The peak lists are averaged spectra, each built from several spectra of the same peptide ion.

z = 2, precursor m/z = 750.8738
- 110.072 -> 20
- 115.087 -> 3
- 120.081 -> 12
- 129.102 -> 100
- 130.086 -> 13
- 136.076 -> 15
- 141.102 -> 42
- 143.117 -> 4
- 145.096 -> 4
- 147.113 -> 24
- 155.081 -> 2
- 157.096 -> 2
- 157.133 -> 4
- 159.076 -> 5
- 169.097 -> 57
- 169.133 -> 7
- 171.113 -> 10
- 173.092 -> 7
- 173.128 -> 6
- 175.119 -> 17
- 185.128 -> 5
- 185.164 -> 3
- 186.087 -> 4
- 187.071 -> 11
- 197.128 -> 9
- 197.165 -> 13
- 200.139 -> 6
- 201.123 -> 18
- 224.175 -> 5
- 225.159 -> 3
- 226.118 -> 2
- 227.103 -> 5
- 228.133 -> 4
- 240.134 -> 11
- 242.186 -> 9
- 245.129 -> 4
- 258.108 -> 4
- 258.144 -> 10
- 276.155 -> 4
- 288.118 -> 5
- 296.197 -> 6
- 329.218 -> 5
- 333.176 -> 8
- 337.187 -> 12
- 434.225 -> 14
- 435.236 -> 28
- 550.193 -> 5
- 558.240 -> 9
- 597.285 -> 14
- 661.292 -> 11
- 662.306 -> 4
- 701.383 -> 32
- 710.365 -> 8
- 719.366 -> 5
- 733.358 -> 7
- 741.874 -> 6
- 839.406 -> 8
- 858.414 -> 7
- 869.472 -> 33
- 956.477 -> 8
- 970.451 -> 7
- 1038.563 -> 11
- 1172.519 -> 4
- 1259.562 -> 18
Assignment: KISW(ox)MEIYTGEK - 0.95
Elemental formula: C68H105N15O21S; Calculated mass: 1499.7330 Da; Source protein: Isocitrate dehydrogenase [NADP] (icd, P08200); Location: 62-73; Species: Escherichia coli; Residues the ladder does not order: K1-I2
Peak annotations:
* 129.102 = y1-H2O
* 130.086 = y1-NH3
* 136.076 = immonium Y
* 147.113 = y1
* 224.175 = b2-H2O
* 225.159 = b2-NH3
* 242.186 = b2
* 258.144 = y2-H2O
* 276.155 = y2
* 288.118 = TGE internal
* 329.218 = b3
* 333.176 = y3
* 434.225 = y4
* 550.193 = SW(ox)ME internal
* 597.285 = y5
* 710.365 = y6
* 741.874 = prec-H2O++
* 839.406 = y7
* 970.451 = y8
* 1172.519 = y9
* 1259.562 = y10

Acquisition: The analysed material came from Escherichia coli. Method used for fragmentation: HCD.